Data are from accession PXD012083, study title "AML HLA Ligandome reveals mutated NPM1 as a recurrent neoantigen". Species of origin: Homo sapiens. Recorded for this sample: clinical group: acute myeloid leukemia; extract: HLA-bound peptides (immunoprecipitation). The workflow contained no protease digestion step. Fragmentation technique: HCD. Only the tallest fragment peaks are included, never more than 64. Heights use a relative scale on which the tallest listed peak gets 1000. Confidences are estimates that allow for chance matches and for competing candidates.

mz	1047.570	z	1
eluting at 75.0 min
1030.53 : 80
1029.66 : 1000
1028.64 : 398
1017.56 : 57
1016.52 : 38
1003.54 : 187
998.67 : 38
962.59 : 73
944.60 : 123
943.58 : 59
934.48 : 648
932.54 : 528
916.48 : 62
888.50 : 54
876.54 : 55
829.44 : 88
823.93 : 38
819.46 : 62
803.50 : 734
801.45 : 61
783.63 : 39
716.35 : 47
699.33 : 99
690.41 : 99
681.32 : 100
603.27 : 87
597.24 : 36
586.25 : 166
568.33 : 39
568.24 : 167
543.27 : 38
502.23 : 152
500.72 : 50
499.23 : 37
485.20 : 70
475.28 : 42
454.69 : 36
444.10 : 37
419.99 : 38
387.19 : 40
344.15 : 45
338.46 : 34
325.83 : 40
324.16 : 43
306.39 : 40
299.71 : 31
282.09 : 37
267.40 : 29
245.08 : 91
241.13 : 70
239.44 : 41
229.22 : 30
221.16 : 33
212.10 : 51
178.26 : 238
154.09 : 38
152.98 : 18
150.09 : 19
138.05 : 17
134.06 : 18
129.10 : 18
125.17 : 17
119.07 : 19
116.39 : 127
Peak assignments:
* 803.50 = y_7
* 932.54 = y_8
* 586.25 = b_5-NH3
* 502.23 = b_4
* 699.33 = b_6-NH3
* 245.08 = b_2
* 829.44 = b_7
* 603.27 = b_5
* 1030.53 = parent-NH3
* 485.20 = b_4-NH3
* 916.48 = b_8
* 801.45 = a_7
* 716.35 = b_6
Assignment: DETRTIISL (0.99)
Modifications: none | Chemical formula: C44H78N12O17 | Monoisotopic mass: 1046.5608 Da | Intensity explained: 33% | Cleavages seen: 7 of 8 | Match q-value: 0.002 | Protein match: Alkyldihydroxyacetonephosphate synthase, peroxisomal (AGPS, O00116) | Taxon: Homo sapiens | Neutral mass: 1046.563 Da